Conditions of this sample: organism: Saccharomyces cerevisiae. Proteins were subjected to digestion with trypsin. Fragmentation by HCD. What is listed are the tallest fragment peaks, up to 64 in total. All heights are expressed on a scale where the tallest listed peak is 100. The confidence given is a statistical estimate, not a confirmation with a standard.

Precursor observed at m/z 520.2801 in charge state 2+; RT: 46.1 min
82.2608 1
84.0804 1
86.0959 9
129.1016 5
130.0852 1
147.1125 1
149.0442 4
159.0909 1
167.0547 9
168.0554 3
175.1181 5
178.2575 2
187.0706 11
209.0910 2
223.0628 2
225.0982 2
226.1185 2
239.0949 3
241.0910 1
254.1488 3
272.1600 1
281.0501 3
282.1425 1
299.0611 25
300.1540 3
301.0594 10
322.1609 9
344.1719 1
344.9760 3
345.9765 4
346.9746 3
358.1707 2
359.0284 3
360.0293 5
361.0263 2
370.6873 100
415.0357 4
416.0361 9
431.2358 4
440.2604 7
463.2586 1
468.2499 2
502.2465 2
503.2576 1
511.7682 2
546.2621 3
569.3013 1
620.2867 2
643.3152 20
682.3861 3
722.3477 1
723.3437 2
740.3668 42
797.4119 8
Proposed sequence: NKDLEPPAR
Match probability: 90%
Mods: none
Formula: C44H74N14O15
Precursor mass error: -0.2 ppm
Matched intensity: 12%
Bond coverage: 6 of 8
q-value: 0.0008
Neutral mass: 1038.546 Da
Labelled peaks: [(86.10, "imm. L/I"), (797.41, "y7"), (440.26, "y4"), (175.12, "y1"), (682.39, "y6"), (226.12, "b2-17"), (358.17, "b3"), (511.77, "precursor-17^2+"), (463.26, "y8^2+"), (569.30, "y5"), (84.08, "imm. K-17")]
Likely co-fragmented peptide: EGIPPDQQR/2 at m/z 520.26, with b2 187.07, b3 300.15, y3 431.24, y4 546.26, y5 643.32, y6 740.37